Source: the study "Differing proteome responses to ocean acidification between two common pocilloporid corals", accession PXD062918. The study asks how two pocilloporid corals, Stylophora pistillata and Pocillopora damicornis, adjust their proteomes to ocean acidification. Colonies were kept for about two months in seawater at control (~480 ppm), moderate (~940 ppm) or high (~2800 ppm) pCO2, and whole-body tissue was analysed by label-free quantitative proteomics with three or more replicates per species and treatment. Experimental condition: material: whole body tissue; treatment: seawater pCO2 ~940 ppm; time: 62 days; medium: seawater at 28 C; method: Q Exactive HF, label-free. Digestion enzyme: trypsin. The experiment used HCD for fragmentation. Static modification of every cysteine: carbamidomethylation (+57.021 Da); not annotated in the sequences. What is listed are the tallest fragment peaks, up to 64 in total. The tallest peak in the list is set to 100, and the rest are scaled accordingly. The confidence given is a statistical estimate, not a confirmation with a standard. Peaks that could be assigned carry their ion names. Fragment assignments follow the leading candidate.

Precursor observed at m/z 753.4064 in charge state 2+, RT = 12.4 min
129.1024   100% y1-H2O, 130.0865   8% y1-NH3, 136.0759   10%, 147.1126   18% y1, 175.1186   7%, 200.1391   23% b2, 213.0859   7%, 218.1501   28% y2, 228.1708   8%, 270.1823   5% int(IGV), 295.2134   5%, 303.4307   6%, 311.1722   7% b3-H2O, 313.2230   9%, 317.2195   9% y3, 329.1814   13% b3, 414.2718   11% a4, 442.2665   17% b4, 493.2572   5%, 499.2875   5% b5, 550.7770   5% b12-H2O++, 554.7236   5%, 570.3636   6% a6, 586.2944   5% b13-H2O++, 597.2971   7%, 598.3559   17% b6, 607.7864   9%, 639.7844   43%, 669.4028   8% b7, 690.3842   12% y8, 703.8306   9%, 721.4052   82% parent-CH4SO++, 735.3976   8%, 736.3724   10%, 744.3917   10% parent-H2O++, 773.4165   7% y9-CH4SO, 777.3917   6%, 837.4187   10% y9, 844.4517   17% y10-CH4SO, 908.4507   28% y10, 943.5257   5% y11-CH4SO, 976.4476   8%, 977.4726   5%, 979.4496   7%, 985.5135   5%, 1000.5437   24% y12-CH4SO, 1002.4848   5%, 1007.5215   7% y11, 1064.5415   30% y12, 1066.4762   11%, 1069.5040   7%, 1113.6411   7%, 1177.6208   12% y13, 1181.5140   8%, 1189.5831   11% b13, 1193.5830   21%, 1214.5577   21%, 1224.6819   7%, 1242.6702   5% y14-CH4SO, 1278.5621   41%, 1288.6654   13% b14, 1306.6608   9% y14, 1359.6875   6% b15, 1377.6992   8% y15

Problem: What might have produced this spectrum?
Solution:
1) KAEIGVAM(ox)GSGTAVAK: 99%
Likely co-fragmented peptide: VKPDSSDVM(ox)ENIR (2+, m/z 753.37): y1 175.12, b2 228.17, y6 777.39, y8 979.45, y9 1066.48, y10 1181.51, y11 1278.56